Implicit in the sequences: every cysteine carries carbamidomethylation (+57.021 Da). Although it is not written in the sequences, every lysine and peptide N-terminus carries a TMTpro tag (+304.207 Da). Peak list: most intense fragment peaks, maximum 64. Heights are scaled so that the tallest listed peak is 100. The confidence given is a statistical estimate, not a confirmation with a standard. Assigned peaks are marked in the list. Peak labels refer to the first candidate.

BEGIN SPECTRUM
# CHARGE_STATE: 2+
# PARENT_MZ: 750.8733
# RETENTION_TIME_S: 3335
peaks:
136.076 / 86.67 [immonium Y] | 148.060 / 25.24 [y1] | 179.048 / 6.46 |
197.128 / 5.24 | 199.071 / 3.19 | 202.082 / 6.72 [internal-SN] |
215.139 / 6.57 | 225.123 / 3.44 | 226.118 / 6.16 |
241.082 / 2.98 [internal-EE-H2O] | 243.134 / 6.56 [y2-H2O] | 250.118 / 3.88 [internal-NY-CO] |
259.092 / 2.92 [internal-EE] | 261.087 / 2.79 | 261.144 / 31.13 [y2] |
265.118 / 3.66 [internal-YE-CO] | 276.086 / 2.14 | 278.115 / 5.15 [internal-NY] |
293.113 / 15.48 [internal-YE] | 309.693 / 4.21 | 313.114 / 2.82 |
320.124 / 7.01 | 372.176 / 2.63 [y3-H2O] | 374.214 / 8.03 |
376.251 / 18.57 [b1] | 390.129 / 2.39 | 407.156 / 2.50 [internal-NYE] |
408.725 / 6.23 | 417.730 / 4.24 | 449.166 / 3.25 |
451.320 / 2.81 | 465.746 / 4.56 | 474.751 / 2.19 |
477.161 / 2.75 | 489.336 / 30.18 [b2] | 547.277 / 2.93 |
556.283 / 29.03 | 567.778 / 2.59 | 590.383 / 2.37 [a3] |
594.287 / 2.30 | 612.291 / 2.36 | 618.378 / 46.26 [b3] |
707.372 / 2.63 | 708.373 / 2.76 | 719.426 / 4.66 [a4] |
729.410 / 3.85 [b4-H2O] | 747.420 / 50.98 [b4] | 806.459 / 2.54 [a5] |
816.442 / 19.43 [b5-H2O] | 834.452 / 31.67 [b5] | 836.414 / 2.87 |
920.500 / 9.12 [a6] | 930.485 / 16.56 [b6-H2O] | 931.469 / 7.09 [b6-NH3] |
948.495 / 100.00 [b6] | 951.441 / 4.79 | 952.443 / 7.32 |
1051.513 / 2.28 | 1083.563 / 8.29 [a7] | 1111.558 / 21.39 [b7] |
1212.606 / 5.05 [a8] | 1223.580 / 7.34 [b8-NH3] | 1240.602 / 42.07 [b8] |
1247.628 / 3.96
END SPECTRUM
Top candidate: ALEESNYELE
Estimated confidence: confident
PTMs: only the fixed ones
Theoretical neutral mass: 1499.7316 Da
Share of listed intensity explained: 80%
Bond coverage: 9 of 9

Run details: The sample material stems from Mus musculus. Sample details: extract: streptavidin-enriched biotinylated proteins; fraction: fraction 1. The protein sample was treated with trypsin for digestion. Acquired with HCD fragmentation.